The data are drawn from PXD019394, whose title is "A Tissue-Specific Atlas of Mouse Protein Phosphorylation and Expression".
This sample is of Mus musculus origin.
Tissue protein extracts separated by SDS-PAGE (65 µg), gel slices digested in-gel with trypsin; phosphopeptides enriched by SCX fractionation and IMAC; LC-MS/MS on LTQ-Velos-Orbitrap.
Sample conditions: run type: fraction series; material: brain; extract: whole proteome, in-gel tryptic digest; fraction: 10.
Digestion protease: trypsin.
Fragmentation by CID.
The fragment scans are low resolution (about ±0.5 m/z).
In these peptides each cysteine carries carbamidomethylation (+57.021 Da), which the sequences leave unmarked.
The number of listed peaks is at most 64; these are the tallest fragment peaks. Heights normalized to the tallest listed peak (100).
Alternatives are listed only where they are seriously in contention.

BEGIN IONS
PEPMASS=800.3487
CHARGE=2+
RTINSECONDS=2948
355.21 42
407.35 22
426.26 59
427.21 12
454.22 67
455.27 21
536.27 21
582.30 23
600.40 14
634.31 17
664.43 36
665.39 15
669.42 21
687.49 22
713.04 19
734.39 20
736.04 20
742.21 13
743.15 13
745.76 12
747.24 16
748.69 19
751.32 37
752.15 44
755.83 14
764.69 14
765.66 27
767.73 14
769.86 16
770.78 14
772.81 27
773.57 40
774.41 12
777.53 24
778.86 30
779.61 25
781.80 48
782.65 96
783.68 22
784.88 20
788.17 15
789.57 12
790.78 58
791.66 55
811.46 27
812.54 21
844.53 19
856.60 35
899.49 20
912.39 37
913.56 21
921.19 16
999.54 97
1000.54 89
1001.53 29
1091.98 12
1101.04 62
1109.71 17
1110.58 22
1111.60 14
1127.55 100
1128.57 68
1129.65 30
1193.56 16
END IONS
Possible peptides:
  EQDVQSTFQ[Deamidated]EMEK (uncertain, 50%)
  EQDVQSTFQEMEK as its M+1 isotope (uncertain, 45%)
Measured neutral mass: 1598.683 Da
Assignments under the best match:
| m/z | ion |
|---|---|
| 355.21 | b3-H2O |
| 407.35 | y3 |
| 454.22 | b4-H2O |
| 536.27 | y4 |
| 582.30 | b5-H2O |
| 600.40 | b5 |
| 669.42 | b6-H2O |
| 687.49 | b6 |
| 736.04 | y12^2 |
| 788.17 | b7 |
| 1193.56 | b10 |